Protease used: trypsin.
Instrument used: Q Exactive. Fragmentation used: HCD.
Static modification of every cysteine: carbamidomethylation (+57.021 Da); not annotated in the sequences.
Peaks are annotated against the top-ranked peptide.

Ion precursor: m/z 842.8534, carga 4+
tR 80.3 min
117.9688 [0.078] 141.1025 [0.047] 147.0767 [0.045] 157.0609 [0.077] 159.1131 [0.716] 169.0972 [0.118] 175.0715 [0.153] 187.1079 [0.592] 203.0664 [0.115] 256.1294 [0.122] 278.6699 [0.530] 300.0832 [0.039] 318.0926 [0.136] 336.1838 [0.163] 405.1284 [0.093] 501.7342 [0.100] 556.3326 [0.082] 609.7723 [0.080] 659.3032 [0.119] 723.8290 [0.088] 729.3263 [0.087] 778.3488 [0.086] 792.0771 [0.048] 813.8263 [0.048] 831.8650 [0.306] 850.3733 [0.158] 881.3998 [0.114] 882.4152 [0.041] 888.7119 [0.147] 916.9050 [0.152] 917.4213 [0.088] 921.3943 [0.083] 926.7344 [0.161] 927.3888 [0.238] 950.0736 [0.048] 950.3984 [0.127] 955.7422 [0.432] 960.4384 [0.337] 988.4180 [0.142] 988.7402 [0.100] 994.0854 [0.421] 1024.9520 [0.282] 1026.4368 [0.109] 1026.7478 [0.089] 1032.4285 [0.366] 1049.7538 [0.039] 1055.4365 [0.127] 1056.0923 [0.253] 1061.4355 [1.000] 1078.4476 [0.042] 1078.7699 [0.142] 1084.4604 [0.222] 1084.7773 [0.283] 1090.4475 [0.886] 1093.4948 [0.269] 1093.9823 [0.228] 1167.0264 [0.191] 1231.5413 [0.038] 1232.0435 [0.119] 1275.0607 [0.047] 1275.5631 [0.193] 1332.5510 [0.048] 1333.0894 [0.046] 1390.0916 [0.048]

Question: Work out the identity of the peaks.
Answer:
147.0767 → internal SS-28
157.0609 → internal SS-18
159.1131 → a2
169.0972 → b2-18
175.0715 → internal SS
187.1079 → b2
203.0664 → internal SD
256.1294 → b3-18
278.6699 → y4^2
300.0832 → internal SDD-18
318.0926 → internal SDD
336.1838 → y5^2
405.1284 → internal SSDD
501.7342 → y8^2
556.3326 → y4
609.7723 → y10^2
659.3032 → y11^2
723.8290 → y12^2
729.3263 → y19^3
778.3488 → y20^3
831.8650 → y14^2
850.3733 → y22^3
881.3998 → y15^2
888.7119 → y23^3
926.7344 → y24^3
955.7422 → y25^3
960.4384 → y17^2
994.0854 → y26^3
1024.9520 → y18^2
1032.4285 → y27^3
1061.4355 → y28^3
1090.4475 → y29^3
1093.4948 → y19^2
1167.0264 → y20^2
1231.5413 → y21^2
1275.0607 → y22^2

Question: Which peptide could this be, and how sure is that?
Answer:
- VSSDDSNDSEFHESAVSEEVSESEDDQRPR (99%)